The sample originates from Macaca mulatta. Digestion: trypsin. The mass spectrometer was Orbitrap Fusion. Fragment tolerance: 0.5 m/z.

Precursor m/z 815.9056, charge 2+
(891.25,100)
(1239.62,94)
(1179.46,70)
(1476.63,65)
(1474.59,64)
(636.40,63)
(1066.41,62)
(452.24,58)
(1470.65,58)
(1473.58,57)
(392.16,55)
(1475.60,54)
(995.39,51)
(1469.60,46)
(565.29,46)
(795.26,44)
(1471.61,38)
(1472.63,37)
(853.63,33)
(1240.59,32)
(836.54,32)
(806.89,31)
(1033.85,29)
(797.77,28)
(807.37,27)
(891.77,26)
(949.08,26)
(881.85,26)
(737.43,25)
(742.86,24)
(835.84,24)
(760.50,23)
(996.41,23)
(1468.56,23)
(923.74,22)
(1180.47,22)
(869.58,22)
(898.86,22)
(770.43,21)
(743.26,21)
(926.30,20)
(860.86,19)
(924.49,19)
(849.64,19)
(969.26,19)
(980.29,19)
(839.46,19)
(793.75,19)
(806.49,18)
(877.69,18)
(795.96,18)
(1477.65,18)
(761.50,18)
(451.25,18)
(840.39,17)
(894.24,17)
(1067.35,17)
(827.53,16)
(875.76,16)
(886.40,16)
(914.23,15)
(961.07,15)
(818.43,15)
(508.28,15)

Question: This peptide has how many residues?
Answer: The peptide has 11 residues.

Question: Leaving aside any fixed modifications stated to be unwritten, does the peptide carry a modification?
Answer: Affirmative: a TMTpro tag on the N-terminus, carbamidomethylation on C6 and carbamidomethylation on C9.

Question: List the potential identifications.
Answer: [TMTpro]-FLATVC[Carbamidomethyl]QDC[Carbamidomethyl]GR (firm)

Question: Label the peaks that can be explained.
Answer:
- 392.16: y3
- 452.24: b1
- 565.29: b2
- 636.40: b3
- 737.43: b4
- 795.26: y6
- 806.89: precursor-H2O 2+
- 818.43: b5-H2O
- 836.54: b5
- 894.24: y7
- 995.39: y8
- 996.41: y8 isotope
- 1066.41: y9
- 1067.35: y9 isotope
- 1179.46: y10
- 1180.47: y10 isotope
- 1239.62: b8
- 1240.59: b8 isotope